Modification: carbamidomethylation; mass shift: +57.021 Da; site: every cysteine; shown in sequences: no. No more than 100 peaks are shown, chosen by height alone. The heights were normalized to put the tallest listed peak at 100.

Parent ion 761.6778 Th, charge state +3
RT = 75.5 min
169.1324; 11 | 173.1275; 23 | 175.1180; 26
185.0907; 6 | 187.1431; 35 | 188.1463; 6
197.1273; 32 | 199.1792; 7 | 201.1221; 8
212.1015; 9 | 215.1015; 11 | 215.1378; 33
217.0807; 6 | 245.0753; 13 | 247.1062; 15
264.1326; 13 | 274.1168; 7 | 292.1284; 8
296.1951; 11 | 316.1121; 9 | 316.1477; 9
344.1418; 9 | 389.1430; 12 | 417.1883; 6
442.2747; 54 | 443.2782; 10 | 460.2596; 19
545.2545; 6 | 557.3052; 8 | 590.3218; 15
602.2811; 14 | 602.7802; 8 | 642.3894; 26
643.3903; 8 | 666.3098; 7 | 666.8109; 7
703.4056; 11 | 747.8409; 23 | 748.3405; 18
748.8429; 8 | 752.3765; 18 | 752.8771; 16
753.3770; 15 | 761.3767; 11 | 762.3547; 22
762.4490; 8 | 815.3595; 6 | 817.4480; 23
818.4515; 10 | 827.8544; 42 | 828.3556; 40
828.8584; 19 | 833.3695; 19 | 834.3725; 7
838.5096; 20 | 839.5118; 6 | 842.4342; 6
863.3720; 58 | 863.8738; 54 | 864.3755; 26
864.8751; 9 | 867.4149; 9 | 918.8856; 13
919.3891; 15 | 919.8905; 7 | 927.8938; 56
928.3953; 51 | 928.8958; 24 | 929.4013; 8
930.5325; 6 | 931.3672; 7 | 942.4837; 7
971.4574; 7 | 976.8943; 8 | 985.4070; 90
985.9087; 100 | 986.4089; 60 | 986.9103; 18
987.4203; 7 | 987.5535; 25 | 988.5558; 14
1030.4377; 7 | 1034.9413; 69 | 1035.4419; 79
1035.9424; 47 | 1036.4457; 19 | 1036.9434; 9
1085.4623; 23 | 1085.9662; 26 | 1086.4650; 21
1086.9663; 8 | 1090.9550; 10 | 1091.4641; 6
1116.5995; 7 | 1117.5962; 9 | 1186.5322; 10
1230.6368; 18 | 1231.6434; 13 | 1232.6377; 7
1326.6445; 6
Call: LTVDEACYQGVVDEEDRER
Reliability: almost certain, 99%
Elemental formula: C93H147N27O38S | Calculated monoisotopic mass: 2282.0121 Da | Bond coverage: 12 of 18 | From protein: Desmoplakin b (LOC115591463, A0A671W225) | Protein positions: 1557-1575 | Species: Sparus aurata | Precursor neutral mass: 2282.012 Da | Stretches of unproven order: G10-D13, E14-D16, R17-E18
Matched peaks:
175.1180 → y1
460.2596 → y3
833.3695 → y6
417.1883 → y6++
602.2811 → y10++
666.3098 → y11++
747.8409 → y12++
827.8544 → y13++
863.3720 → y14++
927.8938 → y15++
985.4070 → y16++
1034.9413 → y17++
1085.4623 → y18++
215.1378 → b2
815.3595 → y6-H2O
931.3672 → y7-NH3
1030.4377 → y8-NH3
1186.5322 → y10-NH3
918.8856 → y15-H2O++
976.8943 → y16-NH3++
197.1273 → b2-H2O
296.1951 → b3-H2O
187.1431 → a2
173.1275 → internal TV-CO
201.1221 → internal TV
215.1015 → internal VD
217.0807 → internal DE-CO
245.0753 → internal DE
264.1326 → internal YQ-CO
292.1284 → internal YQ
316.1121 → internal DEA
316.1477 → internal TVD
344.1418 → internal VDE
188.1463 → a2 iso1
602.7802 → y10++ iso1
666.8109 → y11++ iso1
748.3405 → y12++ iso1
748.8429 → y12++ iso2
828.3556 → y13++ iso1
828.8584 → y13++ iso2
834.3725 → y6 iso1
863.8738 → y14++ iso1
864.3755 → y14++ iso2
864.8751 → y14++ iso3
919.3891 → y15-H2O++ iso1
919.8905 → y15-H2O++ iso2
928.3953 → y15++ iso1
928.8958 → y15++ iso2
929.4013 → y15++ iso3
985.9087 → y16++ iso1
986.4089 → y16++ iso2
986.9103 → y16++ iso3
1035.4419 → y17++ iso1
1035.9424 → y17++ iso2
1036.4457 → y17++ iso3
1085.9662 → y18++ iso1
1086.4650 → y18++ iso2
1086.9663 → y18++ iso3

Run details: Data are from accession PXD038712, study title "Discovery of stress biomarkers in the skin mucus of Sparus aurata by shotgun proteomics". Sample source (organism): Sparus aurata. Sample conditions: material: skin mucus; treatment: hypoxia. The digestion used trypsin. For these measurements the instrument was Q Exactive.